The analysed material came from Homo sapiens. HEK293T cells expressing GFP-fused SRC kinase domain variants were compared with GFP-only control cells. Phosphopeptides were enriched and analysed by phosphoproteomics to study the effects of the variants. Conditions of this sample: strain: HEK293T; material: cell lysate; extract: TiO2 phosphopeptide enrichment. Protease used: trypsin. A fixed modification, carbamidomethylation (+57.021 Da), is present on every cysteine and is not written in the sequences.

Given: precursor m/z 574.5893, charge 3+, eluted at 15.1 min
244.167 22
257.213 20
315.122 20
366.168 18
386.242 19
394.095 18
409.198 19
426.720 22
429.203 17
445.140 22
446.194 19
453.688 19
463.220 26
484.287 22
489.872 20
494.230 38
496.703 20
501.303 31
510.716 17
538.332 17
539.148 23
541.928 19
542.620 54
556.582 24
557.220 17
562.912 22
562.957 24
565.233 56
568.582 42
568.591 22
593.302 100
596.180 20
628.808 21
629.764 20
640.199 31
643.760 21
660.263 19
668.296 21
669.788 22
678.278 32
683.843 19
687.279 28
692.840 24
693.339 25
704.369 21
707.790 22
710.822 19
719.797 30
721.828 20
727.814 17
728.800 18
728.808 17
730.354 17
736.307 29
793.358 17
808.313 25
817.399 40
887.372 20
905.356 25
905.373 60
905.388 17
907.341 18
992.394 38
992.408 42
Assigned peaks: 808.313 y6, 905.373 y7, 992.394 y8, 496.703 y8 2+, 565.233 y9 2+, 736.307 y12 2+, 494.230 b4, 593.302 b5, 730.354 b6, 817.399 b7, 409.198 b7 2+, 643.760 b10 2+, 687.279 b11 2+, 887.372 y7-H2O, 678.278 b11-H2O 2+, 728.800 b12-H2O 2+, 541.928 prec-H3PO4 3+, 568.582 prec-H2O 3+
Candidate peptides:
- HLENVHSPY(ph)ESTTK (0.99)
Formula: C71H109N20O28P
Theoretical neutral mass: 1720.7458 Da
Backbone bonds with an ion: 8 of 13
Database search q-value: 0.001
Protein match: Pogo transposable element with ZNF domain (POGZ, Q7Z3K3)
Precursor neutral mass: 1720.746 Da
Order not fixed by the main ion series: H1-L2, E3-N4, Y9-E10, T12-K14